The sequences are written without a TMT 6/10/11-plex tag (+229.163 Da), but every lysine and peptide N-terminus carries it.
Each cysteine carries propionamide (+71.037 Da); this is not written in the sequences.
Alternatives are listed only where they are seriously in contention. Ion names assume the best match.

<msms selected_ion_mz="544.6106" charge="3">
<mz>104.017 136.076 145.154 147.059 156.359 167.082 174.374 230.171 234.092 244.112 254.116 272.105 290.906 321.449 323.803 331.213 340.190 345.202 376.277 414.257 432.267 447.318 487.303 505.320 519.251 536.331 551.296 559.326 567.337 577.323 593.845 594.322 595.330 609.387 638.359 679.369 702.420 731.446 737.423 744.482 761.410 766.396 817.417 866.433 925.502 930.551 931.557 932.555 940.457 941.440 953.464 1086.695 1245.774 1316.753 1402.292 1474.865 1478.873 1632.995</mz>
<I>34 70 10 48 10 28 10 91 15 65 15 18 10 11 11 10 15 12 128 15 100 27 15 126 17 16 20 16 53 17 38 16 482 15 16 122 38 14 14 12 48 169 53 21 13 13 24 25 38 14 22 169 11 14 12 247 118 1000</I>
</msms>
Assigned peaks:
ion	m/z
y1 +K	376.28
y2 +E	505.32
y3 +C	679.37
y3++	340.19
y4 +S	766.40
y5 +C	940.46
y6++ +P	519.25
b1 +T	331.21
b2 +T	432.27
b3 +Y	595.33
b5 +PC	866.43
b6 +S	953.46
y2-H2O	487.30
b2-H2O	414.26
b3-H2O	577.32
a3	567.34
Imm-Y	136.08
whole tag	230.17
Plausible peptides:
1. TTYPCSCEK 99%
Modifications: only the fixed ones
Molecular formula: C64[13C]8H116N14[15N]2O22S2
Cleavages seen: 8 of 8
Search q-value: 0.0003
Protein: CD82 antigen (Cd82, P40237)
Taxon: Mus musculus
Stretches of unproven order: none

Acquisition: Sample: Mus musculus. Recorded for this sample: material: brain myelin; mixed conditions: wild type and FA2H knockout at 6, 13 and 17 months. The peptides come from proteins digested with trypsin. Measurements were performed with LTQ Orbitrap Velos as the instrument. Peaks come from MaxQuant's processed lists, in which most multiply charged fragments are given as 1+.